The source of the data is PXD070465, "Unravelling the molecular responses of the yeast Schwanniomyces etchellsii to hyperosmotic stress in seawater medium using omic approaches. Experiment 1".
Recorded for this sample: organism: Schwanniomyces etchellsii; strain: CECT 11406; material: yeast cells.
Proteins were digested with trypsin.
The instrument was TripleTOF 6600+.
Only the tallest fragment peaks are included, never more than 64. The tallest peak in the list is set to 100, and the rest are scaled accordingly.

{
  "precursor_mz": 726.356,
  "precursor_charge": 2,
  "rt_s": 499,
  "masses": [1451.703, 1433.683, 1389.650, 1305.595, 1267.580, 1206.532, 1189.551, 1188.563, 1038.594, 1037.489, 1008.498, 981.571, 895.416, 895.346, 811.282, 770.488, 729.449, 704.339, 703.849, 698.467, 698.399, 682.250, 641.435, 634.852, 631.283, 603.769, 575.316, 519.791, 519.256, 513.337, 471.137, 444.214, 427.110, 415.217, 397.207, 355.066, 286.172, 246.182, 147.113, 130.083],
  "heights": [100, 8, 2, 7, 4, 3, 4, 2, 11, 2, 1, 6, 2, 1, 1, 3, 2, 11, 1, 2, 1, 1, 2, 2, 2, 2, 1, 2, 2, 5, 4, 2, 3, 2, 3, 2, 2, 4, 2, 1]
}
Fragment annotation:
1451.703 precursor+
1305.595 b(13)+
147.113 y(1)+
895.416 y(9)+
444.214 b(4)+
1008.498 y(10)+
What it could be:
  SDQILSSSSNAQSK | 60%
Measured neutral mass: 1450.697 Da